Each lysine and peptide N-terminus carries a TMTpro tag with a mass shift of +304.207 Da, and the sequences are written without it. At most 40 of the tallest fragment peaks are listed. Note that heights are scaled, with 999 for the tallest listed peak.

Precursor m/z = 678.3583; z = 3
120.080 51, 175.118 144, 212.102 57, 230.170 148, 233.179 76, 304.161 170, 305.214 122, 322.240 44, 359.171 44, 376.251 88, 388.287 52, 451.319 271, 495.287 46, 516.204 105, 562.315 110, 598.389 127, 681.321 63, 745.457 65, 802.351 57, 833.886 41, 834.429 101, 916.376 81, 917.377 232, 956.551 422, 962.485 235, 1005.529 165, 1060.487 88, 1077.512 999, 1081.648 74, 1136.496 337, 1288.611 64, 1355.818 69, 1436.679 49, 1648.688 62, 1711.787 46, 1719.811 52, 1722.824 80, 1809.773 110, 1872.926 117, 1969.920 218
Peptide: AADREDDPNFFK (99%)
Precursor error: +1.0 ppm; Cleavages seen: 7 of 11; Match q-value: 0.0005; Precursor neutral mass: 2032.053 Da; Cleavage: one end was not made by the enzyme; Residues whose order the peaks leave open: A2-D3, R4-D6, P8-N9
Interpreted peaks: {"imm F": 120.08, "int(PN)": 212.10, "whole tag": 305.21, "int(PNF)": 359.17, "b1": 376.25, "y1": 451.32, "int(DRED)": 516.20, "b3": 562.32, "y2": 598.39, "y3": 745.46, "y5": 956.55, "b6": 962.49, "b7-17": 1060.49, "b7": 1077.51, "b9": 1288.61}

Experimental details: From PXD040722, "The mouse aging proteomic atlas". Organism(s): Mus musculus. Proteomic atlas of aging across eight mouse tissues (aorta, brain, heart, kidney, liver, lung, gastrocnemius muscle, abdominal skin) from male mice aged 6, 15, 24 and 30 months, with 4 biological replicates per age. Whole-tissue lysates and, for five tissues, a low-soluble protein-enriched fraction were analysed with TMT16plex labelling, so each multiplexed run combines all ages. The sample: strain: C57BL/6J; genotype: wild type; mixed in run: ages 6, 15, 24 and 30 months. Digest: trypsin. MS used: Orbitrap Fusion Lumos.